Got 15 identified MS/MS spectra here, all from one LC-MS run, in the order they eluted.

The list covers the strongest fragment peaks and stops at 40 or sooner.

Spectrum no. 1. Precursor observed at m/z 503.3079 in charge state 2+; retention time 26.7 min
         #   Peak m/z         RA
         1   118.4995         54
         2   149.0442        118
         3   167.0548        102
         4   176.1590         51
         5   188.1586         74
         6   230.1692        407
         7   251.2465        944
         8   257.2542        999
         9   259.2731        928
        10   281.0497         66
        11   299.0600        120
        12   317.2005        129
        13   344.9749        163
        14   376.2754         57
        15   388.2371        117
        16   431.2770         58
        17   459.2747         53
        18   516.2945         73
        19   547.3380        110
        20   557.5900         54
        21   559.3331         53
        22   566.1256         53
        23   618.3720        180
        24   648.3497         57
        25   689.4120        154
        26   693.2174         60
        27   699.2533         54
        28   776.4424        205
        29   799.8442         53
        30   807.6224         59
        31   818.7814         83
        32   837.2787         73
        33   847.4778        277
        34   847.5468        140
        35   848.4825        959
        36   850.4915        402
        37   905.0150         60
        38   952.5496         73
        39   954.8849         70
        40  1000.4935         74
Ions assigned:
y1 +K[TMT6plex]	376.28
y4 +GGG	547.34
y5 +A	618.37
y6 +A	689.41
b1 +[TMT6plex]-S	317.20
b2 +A	388.24
b3 +A	459.27
b4 +G	516.29
a3	431.28
tag ion	230.17
Proposed peptide: [TMT6plex]-SAAGGGK[TMT6plex], 0.90

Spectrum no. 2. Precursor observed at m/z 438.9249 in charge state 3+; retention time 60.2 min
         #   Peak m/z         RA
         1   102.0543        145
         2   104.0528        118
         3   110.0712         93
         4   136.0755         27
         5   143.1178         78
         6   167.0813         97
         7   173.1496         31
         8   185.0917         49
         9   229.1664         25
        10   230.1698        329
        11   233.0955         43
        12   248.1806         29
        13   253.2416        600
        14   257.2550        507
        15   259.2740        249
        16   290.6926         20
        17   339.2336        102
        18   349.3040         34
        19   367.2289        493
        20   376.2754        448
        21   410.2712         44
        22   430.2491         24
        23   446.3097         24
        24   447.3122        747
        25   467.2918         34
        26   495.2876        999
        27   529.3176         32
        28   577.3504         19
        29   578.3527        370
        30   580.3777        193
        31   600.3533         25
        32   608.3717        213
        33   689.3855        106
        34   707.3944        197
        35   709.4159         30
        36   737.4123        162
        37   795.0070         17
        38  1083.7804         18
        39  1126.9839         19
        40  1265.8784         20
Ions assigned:
y1 +K[TMT6plex]	376.28
y2 +A	447.31
y3 +M	578.35
y4 +E	707.39
b1 +[TMT6plex]-H	367.23
b3 +AG	495.29
b4 +I	608.37
b5 +E	737.41
y4-H2O	689.39
y6-H2O^2	430.25
a1	339.23
a2	410.27
a3	467.29
a4	580.38
a5	709.42
imm E	102.05
imm M	104.05
imm H	110.07
tag ion	230.17
Proposed peptide: [TMT6plex]-HAGIEMAK[TMT6plex], 0.99

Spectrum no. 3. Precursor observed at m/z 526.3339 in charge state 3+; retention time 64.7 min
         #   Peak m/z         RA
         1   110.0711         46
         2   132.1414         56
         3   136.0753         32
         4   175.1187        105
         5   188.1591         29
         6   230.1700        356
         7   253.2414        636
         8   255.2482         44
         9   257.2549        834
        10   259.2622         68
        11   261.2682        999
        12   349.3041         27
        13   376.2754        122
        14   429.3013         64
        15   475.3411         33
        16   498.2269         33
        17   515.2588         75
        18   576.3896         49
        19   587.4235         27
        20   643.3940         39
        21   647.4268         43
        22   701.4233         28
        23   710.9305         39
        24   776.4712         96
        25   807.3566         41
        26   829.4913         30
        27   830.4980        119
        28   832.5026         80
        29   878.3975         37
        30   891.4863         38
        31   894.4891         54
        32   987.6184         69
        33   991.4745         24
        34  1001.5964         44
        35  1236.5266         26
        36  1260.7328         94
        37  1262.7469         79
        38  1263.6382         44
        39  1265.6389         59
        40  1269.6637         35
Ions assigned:
y1 +K[TMT6plex]	376.28
y2 +V	475.34
y3 +T	576.39
y4 +A	647.43
y5 +E	776.47
y6 +D	891.49
b1 +[TMT6plex]-K[TMT6plex]	587.42
b5	1001.60
tag ion	230.17
Proposed peptide: [TMT6plex]-K[TMT6plex]VDEATVK[TMT6plex], 0.90

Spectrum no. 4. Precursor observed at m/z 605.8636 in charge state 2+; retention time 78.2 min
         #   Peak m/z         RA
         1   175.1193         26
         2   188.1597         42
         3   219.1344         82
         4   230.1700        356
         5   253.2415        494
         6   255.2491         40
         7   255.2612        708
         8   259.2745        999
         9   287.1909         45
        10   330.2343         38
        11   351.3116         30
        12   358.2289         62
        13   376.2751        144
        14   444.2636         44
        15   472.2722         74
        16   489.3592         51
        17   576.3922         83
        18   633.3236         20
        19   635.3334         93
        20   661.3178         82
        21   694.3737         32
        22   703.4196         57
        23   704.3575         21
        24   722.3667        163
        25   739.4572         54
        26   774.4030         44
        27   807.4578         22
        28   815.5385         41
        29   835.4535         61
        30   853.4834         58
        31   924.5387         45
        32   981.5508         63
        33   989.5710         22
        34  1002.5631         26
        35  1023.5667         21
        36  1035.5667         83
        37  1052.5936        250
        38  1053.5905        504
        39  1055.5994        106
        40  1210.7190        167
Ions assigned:
y1 +K[TMT6plex]	376.28
y2 +L	489.36
y3 +S	576.39
y4 +Y	739.46
y6 +AN	924.54
b1 +[TMT6plex]-G	287.19
b2 +A	358.23
b3 +N	472.27
b4 +Y	635.33
b5 +S	722.37
b6 +L	835.45
b5-H2O	704.36
a2	330.23
a5	694.37
a6	807.46
prec	1210.72
tag ion	230.17
Proposed peptide: [TMT6plex]-GANYSLK[TMT6plex], 0.99

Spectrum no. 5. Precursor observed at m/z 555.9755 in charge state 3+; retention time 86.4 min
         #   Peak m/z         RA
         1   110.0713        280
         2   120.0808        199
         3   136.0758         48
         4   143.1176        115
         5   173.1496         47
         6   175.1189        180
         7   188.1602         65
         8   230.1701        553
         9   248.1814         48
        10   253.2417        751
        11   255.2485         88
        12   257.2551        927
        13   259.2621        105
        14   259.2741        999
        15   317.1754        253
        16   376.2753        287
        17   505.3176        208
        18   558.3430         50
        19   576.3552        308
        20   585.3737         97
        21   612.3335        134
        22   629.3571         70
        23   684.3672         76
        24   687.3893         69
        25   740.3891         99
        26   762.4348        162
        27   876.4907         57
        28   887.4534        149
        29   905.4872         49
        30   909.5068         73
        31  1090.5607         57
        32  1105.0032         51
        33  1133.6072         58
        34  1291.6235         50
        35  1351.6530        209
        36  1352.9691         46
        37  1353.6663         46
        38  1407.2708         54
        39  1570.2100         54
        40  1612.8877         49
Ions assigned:
y1 +K[TMT6plex]	376.28
y2 +E	505.32
y3 +A	576.36
y4 +W	762.43
y5 +F	909.51
b3 +[TMT6plex]-QRD	629.36
b6 +QFW	1090.56
y3-H2O	558.34
b3-NH3	612.33
b4-NH3	740.39
b5-NH3	887.45
imm F	120.08
tag ion	230.17
Proposed peptide: [TMT6plex]-QRDQFWAEK[TMT6plex], 0.99

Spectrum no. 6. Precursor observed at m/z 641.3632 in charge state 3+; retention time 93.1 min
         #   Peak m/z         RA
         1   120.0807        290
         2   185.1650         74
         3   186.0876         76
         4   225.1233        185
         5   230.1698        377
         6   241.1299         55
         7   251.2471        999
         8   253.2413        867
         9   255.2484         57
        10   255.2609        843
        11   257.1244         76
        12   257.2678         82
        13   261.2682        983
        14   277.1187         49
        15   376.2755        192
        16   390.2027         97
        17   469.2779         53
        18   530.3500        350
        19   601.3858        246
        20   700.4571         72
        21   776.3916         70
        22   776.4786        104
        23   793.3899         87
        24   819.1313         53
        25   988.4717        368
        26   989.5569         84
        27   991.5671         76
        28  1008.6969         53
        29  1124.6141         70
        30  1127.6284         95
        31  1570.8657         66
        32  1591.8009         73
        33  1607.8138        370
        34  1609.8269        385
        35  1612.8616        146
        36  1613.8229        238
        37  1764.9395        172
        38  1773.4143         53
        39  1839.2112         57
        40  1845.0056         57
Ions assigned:
y1 +K[TMT6plex]	376.28
b3 +[Acetyl]-SLF	390.20
b6 +ETR	776.39
b8 +PD	988.47
b2-H2O	225.12
imm F	120.08
tag ion	230.17
Proposed peptide: [Acetyl]-SLFETRPDNSK[TMT6plex]K[TMT6plex], 0.90

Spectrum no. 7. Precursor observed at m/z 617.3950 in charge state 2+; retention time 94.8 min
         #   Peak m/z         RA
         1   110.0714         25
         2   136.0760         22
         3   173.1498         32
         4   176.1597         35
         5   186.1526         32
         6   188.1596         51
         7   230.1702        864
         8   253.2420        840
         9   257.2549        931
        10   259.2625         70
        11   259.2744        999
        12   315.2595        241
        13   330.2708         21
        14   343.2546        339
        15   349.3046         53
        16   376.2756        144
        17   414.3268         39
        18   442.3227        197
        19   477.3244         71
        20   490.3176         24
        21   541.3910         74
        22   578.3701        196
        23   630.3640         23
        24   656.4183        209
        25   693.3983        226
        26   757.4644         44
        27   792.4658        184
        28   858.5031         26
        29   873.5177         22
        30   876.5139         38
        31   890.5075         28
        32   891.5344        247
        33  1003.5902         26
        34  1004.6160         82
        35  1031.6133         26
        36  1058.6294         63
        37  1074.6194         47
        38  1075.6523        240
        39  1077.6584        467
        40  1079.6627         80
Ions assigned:
y1 +K[TMT6plex]	376.28
y2 +T	477.32
y3 +T	578.37
y4 +D	693.40
y5 +V	792.47
y6 +V	891.53
b1 +[TMT6plex]-I	343.25
b2 +V	442.32
b3 +V	541.39
b4 +D	656.42
b5 +T	757.46
y6-H2O	873.52
a1	315.26
a2	414.33
tag ion	230.17
Proposed peptide: [TMT6plex]-IVVDTTK[TMT6plex], 0.99

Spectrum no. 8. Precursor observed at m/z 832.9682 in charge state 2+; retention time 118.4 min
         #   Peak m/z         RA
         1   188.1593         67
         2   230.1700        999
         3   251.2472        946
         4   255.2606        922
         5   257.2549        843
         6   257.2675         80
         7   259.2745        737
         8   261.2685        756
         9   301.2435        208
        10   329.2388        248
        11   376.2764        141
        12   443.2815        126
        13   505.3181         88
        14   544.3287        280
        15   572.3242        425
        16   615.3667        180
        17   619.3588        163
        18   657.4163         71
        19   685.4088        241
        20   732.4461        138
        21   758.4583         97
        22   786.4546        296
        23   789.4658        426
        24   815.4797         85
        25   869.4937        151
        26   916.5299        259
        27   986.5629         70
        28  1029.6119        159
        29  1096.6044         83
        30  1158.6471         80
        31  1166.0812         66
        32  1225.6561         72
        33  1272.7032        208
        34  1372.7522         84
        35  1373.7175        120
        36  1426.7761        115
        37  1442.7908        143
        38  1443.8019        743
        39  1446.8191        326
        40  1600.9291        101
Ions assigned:
y1 +K[TMT6plex]	376.28
y2 +E	505.32
y3 +N	619.36
y4 +L	732.45
b1 +[TMT6plex]-V	329.24
b2 +N	443.28
b3 +E	572.32
b4 +L	685.41
b5 +T	786.45
y5-CH4SO	815.48
y6-CH4SO	916.53
y7-CH4SO	1029.61
y9-CH4SO	1272.70
b6-CH4SO	869.49
b9-CH4SO	1225.66
a1	301.24
a3	544.33
a4	657.42
a5	758.46
tag ion	230.17
Proposed peptide: [TMT6plex]-VNELTM[Oxidation]LNEK[TMT6plex], 0.99

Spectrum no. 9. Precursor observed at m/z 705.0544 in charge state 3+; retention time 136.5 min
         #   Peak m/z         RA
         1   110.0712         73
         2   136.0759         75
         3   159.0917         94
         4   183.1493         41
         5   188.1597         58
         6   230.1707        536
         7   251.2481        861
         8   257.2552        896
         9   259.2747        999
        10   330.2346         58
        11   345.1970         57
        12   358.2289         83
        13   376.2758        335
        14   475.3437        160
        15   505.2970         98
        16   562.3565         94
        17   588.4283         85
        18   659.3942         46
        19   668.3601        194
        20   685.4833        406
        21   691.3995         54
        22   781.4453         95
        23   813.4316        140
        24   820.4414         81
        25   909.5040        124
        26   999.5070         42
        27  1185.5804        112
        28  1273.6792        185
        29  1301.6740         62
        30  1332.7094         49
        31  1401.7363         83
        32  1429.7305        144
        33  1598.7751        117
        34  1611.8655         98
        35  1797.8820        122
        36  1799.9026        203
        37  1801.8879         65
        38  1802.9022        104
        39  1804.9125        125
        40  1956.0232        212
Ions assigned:
y1 +K[TMT6plex]	376.28
y2 +W	562.36
y3 +E	691.40
y4 +E	820.44
y8	1332.71
b1 +[TMT6plex]-Q	358.23
b2 +F	505.30
b3 +Y	668.36
b4 +I	781.45
b5 +Q	909.50
a1	330.23
imm Y	136.08
imm W	159.09
tag ion	230.17
Proposed peptide: [TMT6plex]-QFYIQVEREEWK[TMT6plex], 0.99

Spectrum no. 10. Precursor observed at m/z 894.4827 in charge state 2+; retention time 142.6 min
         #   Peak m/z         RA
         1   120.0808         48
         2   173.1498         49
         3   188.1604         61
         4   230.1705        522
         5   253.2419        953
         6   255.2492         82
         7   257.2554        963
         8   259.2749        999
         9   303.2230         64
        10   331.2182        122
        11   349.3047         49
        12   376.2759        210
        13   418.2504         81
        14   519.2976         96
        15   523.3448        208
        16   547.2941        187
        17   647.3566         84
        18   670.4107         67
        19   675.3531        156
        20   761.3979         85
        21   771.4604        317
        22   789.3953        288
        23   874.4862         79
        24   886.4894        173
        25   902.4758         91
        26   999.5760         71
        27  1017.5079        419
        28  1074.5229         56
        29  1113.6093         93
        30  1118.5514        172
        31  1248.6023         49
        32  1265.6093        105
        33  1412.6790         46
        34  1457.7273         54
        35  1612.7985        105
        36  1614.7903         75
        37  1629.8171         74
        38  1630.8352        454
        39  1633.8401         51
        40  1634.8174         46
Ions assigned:
y1 +K[TMT6plex]	376.28
y2 +F	523.34
y3 +F	670.41
y4 +T	771.46
y5 +D	886.49
y6 +L	999.58
y7 +N	1113.61
b1 +[TMT6plex]-T	331.22
b2 +S	418.25
b3 +E	547.29
b4 +Q	675.35
b5 +N	789.40
b6 +L	902.48
b7 +D	1017.51
b8 +T	1118.55
b9 +F	1265.61
b10 +F	1412.68
b9-NH3	1248.60
a1	303.22
a3	519.30
a4	647.36
a5	761.40
a6	874.49
imm F	120.08
tag ion	230.17
Proposed peptide: [TMT6plex]-TSEQNLDTFFK[TMT6plex], 0.99

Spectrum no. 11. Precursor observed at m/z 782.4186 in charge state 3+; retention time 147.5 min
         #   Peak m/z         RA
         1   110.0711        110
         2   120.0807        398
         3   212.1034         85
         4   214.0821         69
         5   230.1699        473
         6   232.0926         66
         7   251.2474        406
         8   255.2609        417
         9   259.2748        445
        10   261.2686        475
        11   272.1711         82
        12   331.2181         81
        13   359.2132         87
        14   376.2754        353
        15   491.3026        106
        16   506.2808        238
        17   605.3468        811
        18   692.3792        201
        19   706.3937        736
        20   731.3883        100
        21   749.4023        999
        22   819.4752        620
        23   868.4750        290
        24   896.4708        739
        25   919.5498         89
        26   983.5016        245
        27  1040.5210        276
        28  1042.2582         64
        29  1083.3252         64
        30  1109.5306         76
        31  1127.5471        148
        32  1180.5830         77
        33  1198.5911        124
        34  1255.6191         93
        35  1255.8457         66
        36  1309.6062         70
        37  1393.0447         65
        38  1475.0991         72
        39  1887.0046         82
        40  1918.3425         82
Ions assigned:
y1 +K[TMT6plex]	376.28
y2 +D	491.30
y4 +TN	706.39
y5 +I	819.48
b1 +[TMT6plex]-E	359.21
b2 +F	506.28
b3 +V	605.35
b4 +S	692.38
b5 +G	749.40
b6 +F	896.47
b7 +S	983.50
b8 +G	1040.52
b9 +S	1127.55
b10 +A	1198.59
b11 +G	1255.62
b5-H2O	731.39
b10-H2O	1180.58
a1	331.22
a6	868.48
int(SGS-H2O)	214.08
int(SGS)	232.09
imm F	120.08
tag ion	230.17
Proposed peptide: [TMT6plex]-EFVSGFSGSAGTAVITNDK[TMT6plex], 0.99

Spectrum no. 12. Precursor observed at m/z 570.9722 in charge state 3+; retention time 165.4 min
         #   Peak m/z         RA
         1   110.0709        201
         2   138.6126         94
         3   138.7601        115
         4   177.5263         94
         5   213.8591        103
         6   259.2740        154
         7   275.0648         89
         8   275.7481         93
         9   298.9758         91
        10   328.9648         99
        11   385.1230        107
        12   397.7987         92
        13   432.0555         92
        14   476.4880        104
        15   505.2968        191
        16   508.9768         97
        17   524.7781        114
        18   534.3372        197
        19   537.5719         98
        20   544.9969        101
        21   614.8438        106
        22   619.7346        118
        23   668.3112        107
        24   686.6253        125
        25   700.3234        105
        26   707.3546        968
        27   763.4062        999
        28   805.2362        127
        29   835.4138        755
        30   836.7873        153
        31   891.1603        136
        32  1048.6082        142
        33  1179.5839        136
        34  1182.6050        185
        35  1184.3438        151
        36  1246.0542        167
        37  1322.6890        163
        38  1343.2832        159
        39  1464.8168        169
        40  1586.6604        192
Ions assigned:
y4	534.34
y6 +ND	763.41
b3 +[TMT6plex]-GFA	505.30
b5 +SD	707.35
b7 +AG	835.41
Proposed peptide: [TMT6plex]-GFASDAGINDLVFR, 0.90

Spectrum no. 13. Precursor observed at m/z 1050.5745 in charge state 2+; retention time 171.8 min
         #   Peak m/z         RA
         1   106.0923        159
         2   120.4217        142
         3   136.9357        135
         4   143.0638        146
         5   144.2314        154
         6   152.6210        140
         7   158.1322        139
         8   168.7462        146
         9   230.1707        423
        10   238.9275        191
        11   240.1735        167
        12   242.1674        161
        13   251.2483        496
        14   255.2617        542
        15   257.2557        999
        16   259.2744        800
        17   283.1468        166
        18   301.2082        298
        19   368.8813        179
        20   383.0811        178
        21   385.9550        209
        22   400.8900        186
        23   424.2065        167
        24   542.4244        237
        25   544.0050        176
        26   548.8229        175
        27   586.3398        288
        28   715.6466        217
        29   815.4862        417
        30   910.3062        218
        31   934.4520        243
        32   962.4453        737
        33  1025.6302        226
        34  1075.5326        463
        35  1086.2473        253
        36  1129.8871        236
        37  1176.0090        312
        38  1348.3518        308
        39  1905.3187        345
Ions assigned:
y4	815.49
y6 +PL	1025.63
b1 +[TMT6plex]-A	301.21
b4 +VGE	586.34
b7 +SC[Carbamidomethyl]E	962.45
b8 +L	1075.53
a7	934.45
tag ion	230.17
Proposed peptide: [TMT6plex]-AVGESC[Carbamidomethyl]ELPLLYYK[TMT6plex], 0.90

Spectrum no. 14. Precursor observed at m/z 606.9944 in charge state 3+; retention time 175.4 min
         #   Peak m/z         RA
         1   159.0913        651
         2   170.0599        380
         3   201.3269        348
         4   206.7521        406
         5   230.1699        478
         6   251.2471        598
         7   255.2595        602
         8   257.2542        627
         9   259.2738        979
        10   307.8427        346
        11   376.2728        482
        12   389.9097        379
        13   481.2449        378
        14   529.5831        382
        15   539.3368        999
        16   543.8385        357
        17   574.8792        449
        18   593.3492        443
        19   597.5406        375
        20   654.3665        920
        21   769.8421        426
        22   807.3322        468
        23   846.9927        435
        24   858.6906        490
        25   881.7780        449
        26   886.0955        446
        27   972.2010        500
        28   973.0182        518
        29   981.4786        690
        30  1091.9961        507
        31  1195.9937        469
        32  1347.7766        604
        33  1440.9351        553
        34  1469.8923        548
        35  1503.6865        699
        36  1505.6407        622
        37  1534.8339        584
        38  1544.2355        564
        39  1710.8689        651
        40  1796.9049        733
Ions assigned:
y1 +K[TMT6plex]	376.27
y2 +Y	539.34
y3 +D	654.37
b3 +[TMT6plex]-LYS	593.35
b6 +WSD	981.48
imm W	159.09
tag ion	230.17
Proposed peptide: [TMT6plex]-LYSWSDALDYK[TMT6plex], 0.99

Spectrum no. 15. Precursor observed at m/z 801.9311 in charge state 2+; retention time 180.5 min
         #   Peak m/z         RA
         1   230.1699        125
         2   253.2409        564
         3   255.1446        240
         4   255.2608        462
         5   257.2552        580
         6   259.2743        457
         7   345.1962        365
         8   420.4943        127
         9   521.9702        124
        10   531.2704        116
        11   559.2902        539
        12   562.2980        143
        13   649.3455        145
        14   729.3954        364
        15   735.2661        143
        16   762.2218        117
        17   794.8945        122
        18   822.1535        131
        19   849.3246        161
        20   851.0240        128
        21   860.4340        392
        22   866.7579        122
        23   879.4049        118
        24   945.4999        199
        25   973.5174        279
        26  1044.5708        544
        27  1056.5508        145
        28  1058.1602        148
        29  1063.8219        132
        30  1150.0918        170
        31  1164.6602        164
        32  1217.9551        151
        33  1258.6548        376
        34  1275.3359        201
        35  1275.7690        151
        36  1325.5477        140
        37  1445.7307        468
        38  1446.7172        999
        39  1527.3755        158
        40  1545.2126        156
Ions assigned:
y5	531.27
y9	945.50
y10 +V	1044.57
y12 +VD	1258.65
b1 +[TMT6plex]-D	345.20
b3 +VD	559.29
b5 +VA	729.40
b6 +M	860.43
b7 +L	973.52
y2-NH3	255.14
tag ion	230.17
Proposed peptide: [TMT6plex]-DVDVAMLVGAMPR, 0.99

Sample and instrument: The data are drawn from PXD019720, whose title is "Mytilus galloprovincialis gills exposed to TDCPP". This sample is of Mytilus galloprovincialis origin. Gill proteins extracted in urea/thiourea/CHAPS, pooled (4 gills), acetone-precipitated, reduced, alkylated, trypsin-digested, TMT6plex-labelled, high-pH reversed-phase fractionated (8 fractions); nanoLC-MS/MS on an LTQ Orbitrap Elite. The sample: run type: fraction series; material: gills; mixed conditions: control, solvent control (acetone) and TDCPP 10 µg/L at 7 and 28 days; extract: high pH reversed-phase peptide fraction; fraction: fraction 5. Proteins were proteolysed with trypsin. Recorded on LTQ Orbitrap Elite.